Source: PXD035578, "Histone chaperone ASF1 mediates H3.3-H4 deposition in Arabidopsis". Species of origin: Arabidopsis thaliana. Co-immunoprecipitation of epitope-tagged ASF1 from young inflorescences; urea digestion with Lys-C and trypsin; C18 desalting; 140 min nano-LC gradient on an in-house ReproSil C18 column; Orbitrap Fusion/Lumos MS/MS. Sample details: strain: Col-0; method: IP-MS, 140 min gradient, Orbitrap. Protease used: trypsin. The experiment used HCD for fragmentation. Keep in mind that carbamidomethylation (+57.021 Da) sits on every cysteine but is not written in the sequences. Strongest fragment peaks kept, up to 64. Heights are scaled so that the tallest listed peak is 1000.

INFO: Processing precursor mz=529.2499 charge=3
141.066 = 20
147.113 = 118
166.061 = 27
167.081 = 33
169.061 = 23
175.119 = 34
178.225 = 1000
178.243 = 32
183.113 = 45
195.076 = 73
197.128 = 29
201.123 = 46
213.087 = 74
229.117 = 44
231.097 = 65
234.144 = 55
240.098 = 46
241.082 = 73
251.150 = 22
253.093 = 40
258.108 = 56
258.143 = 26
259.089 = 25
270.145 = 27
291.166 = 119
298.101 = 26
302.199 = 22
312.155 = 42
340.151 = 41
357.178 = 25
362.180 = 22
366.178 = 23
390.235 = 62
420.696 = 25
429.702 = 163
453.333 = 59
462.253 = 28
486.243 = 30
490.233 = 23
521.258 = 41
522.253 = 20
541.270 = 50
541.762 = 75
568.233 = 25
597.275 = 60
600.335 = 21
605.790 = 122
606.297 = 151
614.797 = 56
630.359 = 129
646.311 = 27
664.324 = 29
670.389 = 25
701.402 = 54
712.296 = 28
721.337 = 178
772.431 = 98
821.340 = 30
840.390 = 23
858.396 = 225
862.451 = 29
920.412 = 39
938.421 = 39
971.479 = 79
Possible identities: {"EEVEQLHDSEVGSK": "secure"}
Molecular formula: C65H104N18O28; Mass error: +0.7 ppm; Backbone bonds with an ion: 9 of 13; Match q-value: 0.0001; Precursor neutral mass: 1584.728 Da
Ion assignments:
- y8, 858.396
- y7, 721.337
- y8++, 429.702
- y11-H2O++ 13C, 606.297
- y11-H2O++, 605.790
- y3, 291.166
- y1, 147.113
- y9, 971.479
- y10-NH3++, 541.762
- b2-H2O, 241.082
- a2, 231.097
- y4, 390.235
- y11++, 614.797
- y2, 234.144
- y10-H2O++, 541.270
- b3-H2O, 340.151
- y9++, 486.243
- y12++, 664.324
- VEQ internal, 357.178
- b2, 259.089
- y8-H2O++, 420.696
- LHD internal, 366.178
- y8-H2O, 840.390